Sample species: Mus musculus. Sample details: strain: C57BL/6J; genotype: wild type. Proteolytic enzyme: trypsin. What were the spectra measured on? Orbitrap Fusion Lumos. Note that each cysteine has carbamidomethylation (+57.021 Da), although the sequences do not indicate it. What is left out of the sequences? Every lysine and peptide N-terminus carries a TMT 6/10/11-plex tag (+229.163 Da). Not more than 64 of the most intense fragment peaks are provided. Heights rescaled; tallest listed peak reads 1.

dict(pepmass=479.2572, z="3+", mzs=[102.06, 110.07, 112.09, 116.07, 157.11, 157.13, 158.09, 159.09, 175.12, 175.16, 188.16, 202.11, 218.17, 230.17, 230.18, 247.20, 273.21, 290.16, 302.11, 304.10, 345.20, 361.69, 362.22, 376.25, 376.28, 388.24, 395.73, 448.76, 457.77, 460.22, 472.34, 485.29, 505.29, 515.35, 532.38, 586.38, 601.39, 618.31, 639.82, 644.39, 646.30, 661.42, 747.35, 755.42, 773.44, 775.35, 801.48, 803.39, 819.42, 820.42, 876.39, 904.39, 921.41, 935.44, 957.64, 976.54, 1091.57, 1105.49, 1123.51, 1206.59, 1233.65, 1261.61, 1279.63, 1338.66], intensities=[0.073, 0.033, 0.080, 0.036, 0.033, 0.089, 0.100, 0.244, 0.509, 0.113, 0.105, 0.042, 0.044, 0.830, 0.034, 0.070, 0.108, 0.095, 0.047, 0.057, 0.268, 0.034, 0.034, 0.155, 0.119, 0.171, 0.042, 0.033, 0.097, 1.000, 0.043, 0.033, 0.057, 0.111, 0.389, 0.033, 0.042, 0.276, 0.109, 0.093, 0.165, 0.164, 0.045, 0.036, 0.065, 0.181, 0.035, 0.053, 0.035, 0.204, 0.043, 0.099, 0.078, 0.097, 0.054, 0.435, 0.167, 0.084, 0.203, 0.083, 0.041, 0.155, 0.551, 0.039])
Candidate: DDWEEKR - very strong, 99%
Calculated mass: 1434.7509 Da | Share of listed intensity explained: 61% | Bond coverage: 6 of 6 | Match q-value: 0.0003 | Order not shown by the fragments: none
Peak annotations: E immonium 102.06; R-17 immonium 112.09; y1-18 157.11; y1-17 158.09; W immonium 159.09; y1 175.12; intact tag 230.17; int. DW 302.11; b1 345.20; y4^2+ 395.73; b2 460.22; y2-17 515.35; y2 532.38; a3 618.31; y3-17 644.39; b3 646.30; y3 661.42; a4 747.35; y4-17 773.44; b4 775.35; a5 876.39; b5 904.39; y5 976.54; y6 1091.57